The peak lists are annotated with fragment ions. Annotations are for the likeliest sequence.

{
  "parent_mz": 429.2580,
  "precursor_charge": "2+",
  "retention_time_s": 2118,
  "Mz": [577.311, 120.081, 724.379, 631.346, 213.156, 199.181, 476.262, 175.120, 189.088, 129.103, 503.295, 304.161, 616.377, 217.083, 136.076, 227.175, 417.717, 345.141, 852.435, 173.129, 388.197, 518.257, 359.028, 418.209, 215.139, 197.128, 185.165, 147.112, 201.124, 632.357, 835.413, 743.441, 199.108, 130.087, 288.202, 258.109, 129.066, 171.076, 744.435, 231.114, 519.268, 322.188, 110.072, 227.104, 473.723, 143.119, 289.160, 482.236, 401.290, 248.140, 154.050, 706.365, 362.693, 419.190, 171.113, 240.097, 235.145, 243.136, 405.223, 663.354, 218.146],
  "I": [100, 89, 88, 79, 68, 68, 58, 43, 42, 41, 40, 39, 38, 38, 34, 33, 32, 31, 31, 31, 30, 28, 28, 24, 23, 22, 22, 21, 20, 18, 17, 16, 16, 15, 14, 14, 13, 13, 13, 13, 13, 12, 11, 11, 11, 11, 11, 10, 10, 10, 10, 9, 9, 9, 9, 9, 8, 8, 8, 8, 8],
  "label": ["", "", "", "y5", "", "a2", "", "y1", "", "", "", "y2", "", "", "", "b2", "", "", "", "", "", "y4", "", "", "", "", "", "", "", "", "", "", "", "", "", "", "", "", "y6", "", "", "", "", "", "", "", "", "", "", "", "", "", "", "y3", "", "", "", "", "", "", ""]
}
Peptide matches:
1. LLLVDER: 99%
Molecular formula: C38H68N10O12; Theoretical neutral mass: 856.5018 Da; Error: -0.4 ppm; Backbone bonds with an ion: 6 of 6; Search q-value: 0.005; Source protein: CCR4-NOT transcription complex subunit 1 (cnot1, A1A5H6); Location: 1767-1773

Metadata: The sample was prepared from Danio rerio. Label-free proteomics of the zebrafish gastrointestinal tract to identify proteins underlying sexual dimorphism in digestion, absorption and drug metabolism. Recorded for this sample: material: gastrointestinal tract. Digestion protease: trypsin. The spectra come from Q Exactive HF, and fragmentation was by HCD.